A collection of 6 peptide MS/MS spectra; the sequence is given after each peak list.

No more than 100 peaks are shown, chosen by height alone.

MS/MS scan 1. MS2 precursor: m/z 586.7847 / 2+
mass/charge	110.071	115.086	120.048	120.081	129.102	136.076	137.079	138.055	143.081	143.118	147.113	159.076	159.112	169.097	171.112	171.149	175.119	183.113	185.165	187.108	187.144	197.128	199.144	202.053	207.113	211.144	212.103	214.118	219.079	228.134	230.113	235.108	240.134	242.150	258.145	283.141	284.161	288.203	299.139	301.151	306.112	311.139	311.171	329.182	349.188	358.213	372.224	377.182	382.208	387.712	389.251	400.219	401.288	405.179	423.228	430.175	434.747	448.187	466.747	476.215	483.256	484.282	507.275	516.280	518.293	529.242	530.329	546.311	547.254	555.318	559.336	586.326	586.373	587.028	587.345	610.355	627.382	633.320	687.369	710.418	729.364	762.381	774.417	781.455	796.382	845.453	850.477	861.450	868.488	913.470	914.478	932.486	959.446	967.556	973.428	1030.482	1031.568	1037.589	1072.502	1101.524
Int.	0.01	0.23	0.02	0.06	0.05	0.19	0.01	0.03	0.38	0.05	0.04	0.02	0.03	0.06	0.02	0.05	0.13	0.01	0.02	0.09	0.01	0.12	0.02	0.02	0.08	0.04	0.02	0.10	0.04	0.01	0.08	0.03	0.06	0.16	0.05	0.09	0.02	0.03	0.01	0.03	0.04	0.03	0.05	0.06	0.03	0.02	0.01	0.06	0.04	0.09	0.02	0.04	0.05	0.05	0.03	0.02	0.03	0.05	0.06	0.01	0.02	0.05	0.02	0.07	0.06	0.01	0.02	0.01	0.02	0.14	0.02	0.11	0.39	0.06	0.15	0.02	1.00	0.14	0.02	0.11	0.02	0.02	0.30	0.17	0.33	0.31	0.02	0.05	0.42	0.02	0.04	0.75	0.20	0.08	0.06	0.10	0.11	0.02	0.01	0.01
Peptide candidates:
1) AAAYYDELTR: near certain, 99%
Theoretical neutral mass: 1171.5510 Da; Residues whose order the peaks leave open: L8-T9
Labelled peaks:
115.086  a2
136.076  immonium Y
137.079  immonium Y 13C
143.081  b2
175.119  y1
214.118  b3
349.188  a4
372.224  y3-NH3
377.182  b4
389.251  y3
518.293  y4
633.320  y5
796.382  y6
959.446  y7
1030.482  y8
1101.524  y9

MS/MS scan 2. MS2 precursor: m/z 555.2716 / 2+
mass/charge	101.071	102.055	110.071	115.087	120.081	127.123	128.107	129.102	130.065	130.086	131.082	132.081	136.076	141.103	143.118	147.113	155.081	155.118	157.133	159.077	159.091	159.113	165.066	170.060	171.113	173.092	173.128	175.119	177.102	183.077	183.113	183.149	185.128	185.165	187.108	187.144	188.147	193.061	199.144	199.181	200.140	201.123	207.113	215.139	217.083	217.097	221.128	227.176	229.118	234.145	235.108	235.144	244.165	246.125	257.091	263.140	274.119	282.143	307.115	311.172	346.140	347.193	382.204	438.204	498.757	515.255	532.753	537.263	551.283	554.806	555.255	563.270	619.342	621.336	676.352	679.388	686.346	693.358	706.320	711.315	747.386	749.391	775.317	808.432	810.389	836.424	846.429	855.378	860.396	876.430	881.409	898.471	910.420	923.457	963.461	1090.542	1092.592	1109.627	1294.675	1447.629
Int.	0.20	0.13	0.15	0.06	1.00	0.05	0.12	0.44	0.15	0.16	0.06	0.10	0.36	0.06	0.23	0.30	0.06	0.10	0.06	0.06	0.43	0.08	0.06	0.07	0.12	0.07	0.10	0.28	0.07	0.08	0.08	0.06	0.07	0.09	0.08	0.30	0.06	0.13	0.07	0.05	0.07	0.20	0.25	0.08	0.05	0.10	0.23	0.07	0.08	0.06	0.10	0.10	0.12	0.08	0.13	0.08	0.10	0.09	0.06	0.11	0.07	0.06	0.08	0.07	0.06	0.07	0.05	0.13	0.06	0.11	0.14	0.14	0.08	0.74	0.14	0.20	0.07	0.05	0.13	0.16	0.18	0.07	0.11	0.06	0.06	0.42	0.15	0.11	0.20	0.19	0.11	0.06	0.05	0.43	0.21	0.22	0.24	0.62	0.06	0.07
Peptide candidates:
1) WSSQPYVSR: near certain, 99%
Theoretical neutral mass: 1108.5302 Da; Residues whose order the peaks leave open: P5-S8
Labelled peaks:
101.071  immonium Q
136.076  immonium Y
159.091  immonium W
175.119  y1
246.125  a2
274.119  b2
311.172  y5²⁺
621.336  y5
749.391  y6
836.424  y7
923.457  y8

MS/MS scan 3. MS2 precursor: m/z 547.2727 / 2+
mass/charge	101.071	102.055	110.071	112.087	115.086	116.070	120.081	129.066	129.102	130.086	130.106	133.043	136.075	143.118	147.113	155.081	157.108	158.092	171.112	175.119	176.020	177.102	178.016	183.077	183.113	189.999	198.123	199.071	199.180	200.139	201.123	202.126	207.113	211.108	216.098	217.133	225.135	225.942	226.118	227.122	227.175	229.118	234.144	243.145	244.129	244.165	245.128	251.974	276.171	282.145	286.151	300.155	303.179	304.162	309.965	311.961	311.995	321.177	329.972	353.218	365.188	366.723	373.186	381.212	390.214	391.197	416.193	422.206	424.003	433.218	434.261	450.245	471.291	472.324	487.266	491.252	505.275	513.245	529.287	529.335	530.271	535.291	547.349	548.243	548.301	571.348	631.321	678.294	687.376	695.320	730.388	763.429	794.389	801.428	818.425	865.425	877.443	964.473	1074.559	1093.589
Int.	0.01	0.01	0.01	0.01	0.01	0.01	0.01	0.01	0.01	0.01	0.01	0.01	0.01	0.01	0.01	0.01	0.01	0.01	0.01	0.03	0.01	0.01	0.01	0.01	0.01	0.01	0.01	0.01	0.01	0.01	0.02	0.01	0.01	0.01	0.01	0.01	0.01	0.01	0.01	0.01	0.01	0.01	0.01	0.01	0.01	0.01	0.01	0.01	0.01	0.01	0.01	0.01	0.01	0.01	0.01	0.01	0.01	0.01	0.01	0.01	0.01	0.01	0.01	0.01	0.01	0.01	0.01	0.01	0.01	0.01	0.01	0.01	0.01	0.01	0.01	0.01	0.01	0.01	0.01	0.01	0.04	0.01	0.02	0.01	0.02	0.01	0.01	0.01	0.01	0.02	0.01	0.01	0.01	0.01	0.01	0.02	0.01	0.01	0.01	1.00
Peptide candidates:
1) EVAVC(+57.02)LM(+15.99)QK: very likely, 90%
Theoretical neutral mass: 1092.5308 Da; Residues whose order the peaks leave open: E1-V2, M7-Q8
Labelled peaks:
101.071  immonium Q
102.055  a1
129.102  y1-H2O
130.086  y1-NH3
130.106  y1-H2O 13C
133.043  immonium C(cam)
147.113  y1
201.123  a2
202.126  a2 13C
211.108  b2-H2O
229.118  b2
282.145  b3-H2O
300.155  b3
381.212  b4-H2O
422.206  y3
433.218  y7²⁺
471.291  y4-CH4SO
535.291  y4
631.321  y5-CH4SO
678.294  y5-NH3
695.320  y5
730.388  y6-CH4SO
794.389  y6
801.428  y7-CH4SO
865.425  y7

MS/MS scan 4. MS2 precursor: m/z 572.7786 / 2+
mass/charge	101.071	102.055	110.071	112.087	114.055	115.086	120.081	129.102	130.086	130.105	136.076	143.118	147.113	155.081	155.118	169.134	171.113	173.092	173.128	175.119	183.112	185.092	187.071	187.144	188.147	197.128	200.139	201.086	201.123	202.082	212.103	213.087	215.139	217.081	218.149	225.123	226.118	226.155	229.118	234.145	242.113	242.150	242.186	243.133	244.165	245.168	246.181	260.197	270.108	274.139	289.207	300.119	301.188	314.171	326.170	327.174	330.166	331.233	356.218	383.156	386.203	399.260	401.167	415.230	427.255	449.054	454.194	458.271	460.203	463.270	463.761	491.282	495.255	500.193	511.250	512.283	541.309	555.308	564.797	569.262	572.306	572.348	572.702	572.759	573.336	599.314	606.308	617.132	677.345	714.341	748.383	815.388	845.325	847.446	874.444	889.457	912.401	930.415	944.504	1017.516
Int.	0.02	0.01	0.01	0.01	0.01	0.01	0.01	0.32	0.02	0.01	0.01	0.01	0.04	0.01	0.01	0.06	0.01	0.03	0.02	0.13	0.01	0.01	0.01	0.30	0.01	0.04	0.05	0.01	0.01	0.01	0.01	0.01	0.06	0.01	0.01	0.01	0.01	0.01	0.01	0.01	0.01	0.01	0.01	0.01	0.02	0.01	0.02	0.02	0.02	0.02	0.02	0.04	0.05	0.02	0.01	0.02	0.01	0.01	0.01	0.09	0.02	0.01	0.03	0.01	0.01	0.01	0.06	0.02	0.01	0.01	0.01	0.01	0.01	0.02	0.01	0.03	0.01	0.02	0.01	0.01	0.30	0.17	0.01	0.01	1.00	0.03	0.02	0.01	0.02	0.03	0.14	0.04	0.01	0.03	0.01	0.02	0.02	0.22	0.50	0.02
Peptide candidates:
1) TIDTDSPNPGK: very likely, 95%
Theoretical neutral mass: 1143.5408 Da; Residues whose order the peaks leave open: T1-I2, P9-G10
Labelled peaks:
129.102  y1-H2O
130.086  y1-NH3
130.105  y1-H2O 13C
147.113  y1
187.144  a2
188.147  a2 13C
197.128  b2-H2O
215.139  b2
300.119  DSP internal
301.188  y3
330.166  b3
401.167  TDSP internal
415.230  y4
495.255  y5-NH3
512.283  y5
599.314  y6
714.341  y7
815.388  y8
912.401  y9-H2O
930.415  y9

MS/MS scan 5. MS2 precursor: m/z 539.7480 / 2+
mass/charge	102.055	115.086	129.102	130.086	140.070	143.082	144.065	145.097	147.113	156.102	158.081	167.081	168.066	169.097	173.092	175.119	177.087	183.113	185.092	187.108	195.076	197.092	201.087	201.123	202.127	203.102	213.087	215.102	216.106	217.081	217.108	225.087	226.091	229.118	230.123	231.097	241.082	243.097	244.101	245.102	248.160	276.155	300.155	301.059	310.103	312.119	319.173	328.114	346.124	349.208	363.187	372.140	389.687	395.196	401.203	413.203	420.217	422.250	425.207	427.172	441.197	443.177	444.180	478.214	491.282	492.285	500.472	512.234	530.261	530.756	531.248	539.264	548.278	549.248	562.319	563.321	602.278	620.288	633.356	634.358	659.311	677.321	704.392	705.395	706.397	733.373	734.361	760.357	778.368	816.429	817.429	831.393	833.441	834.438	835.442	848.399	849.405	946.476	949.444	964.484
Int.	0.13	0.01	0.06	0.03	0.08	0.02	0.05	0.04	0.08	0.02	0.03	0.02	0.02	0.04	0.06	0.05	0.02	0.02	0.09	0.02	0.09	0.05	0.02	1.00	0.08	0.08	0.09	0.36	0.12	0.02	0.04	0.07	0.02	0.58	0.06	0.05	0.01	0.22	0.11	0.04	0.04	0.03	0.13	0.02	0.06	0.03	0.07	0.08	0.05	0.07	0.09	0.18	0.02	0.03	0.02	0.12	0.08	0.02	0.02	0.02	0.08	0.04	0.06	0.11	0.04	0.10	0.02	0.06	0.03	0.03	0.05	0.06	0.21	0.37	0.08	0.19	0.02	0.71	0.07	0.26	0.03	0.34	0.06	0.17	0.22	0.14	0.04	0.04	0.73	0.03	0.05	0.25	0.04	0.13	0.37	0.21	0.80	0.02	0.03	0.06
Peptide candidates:
1) ETDLAADSEK: near certain, 99%
Theoretical neutral mass: 1077.4826 Da; Residues whose order the peaks leave open: none
Labelled peaks:
102.055  a1
129.102  y1-H2O
130.086  y1-NH3
147.113  y1
203.102  a2
213.087  b2-H2O
231.097  b2
276.155  y2
300.155  DLA internal
328.114  b3-H2O
346.124  b3
363.187  y3
401.203  TDLA internal
441.197  b4-H2O
478.214  y4
512.234  b5-H2O
549.248  y5
602.278  y6-H2O
620.288  y6
733.373  y7
848.399  y8
949.444  y9

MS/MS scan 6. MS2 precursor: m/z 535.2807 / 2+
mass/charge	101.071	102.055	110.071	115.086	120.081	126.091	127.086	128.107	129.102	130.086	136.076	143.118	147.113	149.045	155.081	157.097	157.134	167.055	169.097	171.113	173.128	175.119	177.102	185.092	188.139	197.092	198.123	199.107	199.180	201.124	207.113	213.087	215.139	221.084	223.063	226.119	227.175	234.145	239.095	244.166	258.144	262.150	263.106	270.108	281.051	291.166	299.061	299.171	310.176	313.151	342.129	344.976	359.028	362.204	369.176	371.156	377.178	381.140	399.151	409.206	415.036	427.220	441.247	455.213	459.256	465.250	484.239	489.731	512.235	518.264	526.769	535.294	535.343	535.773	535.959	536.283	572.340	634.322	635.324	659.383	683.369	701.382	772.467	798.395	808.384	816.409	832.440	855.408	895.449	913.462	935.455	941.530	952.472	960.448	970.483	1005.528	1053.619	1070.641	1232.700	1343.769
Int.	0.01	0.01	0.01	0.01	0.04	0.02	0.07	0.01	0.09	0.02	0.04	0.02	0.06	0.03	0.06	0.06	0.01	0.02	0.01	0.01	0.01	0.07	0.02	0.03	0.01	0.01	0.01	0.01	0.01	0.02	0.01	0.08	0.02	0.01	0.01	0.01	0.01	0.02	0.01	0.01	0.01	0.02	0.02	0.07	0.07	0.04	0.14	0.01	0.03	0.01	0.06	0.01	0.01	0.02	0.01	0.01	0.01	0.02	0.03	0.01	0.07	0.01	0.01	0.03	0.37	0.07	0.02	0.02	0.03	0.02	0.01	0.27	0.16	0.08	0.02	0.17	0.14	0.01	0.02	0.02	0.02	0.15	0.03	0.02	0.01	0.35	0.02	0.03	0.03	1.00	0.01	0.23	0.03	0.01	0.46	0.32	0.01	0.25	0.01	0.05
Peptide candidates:
1) VGPDELPAGSK: near certain, 99%
Theoretical neutral mass: 1068.5451 Da; Residues whose order the peaks leave open: none
Labelled peaks:
102.055  immonium E
127.086  GP-CO internal
129.102  a2
130.086  y1-NH3
147.113  y1
155.081  GP internal
157.097  b2
169.097  PA internal
185.092  PD-CO internal
213.087  PD internal
226.119  PAG internal
234.145  y2
270.108  GPD internal
291.166  y3
313.151  PAGS internal
342.129  PDE internal
362.204  y4
369.176  b4
399.151  GPDE internal
441.247  y5-H2O
455.213  PDEL internal
459.256  y5
526.769  precursor-NH3²⁺
572.340  y6
683.369  y7-H2O
701.382  y7
798.395  y8-H2O
816.409  y8
895.449  y9-H2O
913.462  y9
952.472  y10-H2O
970.483  y10

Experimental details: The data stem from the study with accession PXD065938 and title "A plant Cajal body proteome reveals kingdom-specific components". Source organism: Nicotiana benthamiana. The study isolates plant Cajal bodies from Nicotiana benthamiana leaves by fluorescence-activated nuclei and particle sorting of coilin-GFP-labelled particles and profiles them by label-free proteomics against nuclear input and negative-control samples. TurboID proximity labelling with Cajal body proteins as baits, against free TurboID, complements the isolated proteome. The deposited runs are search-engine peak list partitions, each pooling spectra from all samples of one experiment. Proteins were cut into peptides with trypsin. Charge deconvolution was applied to those fragments whose charge was readable.